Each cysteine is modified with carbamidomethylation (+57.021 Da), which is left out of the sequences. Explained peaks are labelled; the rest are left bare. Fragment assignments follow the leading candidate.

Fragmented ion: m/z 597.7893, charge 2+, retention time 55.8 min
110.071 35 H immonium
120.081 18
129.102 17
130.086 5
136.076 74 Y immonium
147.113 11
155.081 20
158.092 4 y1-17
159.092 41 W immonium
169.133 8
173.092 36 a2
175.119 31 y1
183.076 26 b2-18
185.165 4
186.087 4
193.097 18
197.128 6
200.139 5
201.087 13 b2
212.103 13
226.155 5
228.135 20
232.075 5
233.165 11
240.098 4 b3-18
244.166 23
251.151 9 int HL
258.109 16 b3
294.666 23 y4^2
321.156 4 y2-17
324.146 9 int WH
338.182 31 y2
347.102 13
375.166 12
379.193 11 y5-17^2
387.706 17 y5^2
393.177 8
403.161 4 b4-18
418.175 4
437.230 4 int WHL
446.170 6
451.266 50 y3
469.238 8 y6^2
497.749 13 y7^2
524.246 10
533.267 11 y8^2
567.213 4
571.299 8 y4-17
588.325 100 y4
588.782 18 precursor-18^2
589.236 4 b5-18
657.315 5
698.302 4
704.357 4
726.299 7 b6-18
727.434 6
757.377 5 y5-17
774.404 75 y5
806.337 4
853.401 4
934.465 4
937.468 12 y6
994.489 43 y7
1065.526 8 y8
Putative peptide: EAGYWHLYR (confidence 0.99)
Precursor mass error: +1.9 ppm; Share of listed intensity explained: 73%; Organism: Dehalobacter restrictus; Order not shown by the fragments: none

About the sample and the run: The protein sample was treated with trypsin for digestion. Spectra were recorded on Orbitrap Exploris 480 using HCD fragmentation.